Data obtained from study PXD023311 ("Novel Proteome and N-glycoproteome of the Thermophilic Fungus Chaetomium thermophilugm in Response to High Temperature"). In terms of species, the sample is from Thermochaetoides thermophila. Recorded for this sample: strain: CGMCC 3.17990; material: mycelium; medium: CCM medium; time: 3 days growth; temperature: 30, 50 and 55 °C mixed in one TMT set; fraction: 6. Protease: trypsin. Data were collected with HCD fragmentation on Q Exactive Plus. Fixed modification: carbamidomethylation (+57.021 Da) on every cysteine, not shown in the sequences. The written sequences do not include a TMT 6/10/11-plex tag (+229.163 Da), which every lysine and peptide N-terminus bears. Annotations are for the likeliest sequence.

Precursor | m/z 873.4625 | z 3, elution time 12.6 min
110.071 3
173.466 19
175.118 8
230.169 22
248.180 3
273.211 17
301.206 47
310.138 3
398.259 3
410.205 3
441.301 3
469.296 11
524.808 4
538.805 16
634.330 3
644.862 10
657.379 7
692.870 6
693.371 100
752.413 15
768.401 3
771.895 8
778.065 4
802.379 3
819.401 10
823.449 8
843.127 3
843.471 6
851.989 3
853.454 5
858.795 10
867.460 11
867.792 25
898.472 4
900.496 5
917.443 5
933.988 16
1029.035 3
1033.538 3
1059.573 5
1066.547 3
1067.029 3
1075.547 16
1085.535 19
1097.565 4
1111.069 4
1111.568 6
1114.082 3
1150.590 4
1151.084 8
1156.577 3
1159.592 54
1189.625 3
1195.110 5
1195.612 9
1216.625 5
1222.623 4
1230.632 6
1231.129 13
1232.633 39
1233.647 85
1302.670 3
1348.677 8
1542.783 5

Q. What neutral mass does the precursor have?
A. 2617.366 Da, calculated as (m/z − 1.00728) × 3.

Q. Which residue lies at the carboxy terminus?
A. The residue is arginine (R).

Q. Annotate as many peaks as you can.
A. y1 +R = 175.118 | y6 = 819.401 | y6²⁺ = 410.205 | y8 +TI = 1033.538 | y10 +TV = 1233.647 | y11 +N[Deamidated] = 1348.677 | y13 +PP = 1542.783 | y13²⁺ = 771.895 | y15²⁺ +PR = 898.472 | y16²⁺ +A = 933.988 | y19²⁺ +PGE = 1075.547 | y20²⁺ +A = 1111.069 | y21²⁺ +P = 1159.592 | b1 +A = 301.206 | b2 +P = 398.259 | b3 +A = 469.296 | b6 +PGE = 752.413 | b7 +A = 823.449 | b9²⁺ +PR = 538.805 | b12²⁺ +PPN[Deamidated] = 693.371 | b16²⁺ = 900.496 | b18²⁺ +PC = 1029.035 | b19²⁺ +H = 1097.565 | y6-NH3 = 802.379 | y10-NH3 = 1216.625 | y19-H2O²⁺ = 1066.547 | y19-NH3²⁺ = 1067.029 | y21-H2O²⁺ = 1150.590 | y21-NH3²⁺ = 1151.084 | b9-NH3 = 1059.573 | a1 = 273.211 | a3 = 441.301 | precursor-H2O³⁺ = 867.460 | precursor-NH3³⁺ = 867.792 | int. PPN[Deamidated] = 310.138 | immonium H = 110.071 | cleaved tag = 230.169 | y20²⁺ 13C = 1111.568

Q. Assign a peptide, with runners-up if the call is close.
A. APAPGEAPRPPN[Deamidated]TVTIPCHHIR - secure, 99%

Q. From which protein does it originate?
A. Putative woronin body protein (CTHT_0014000, G0S1L2, Chaetomium thermophilum), residues 370 to 391.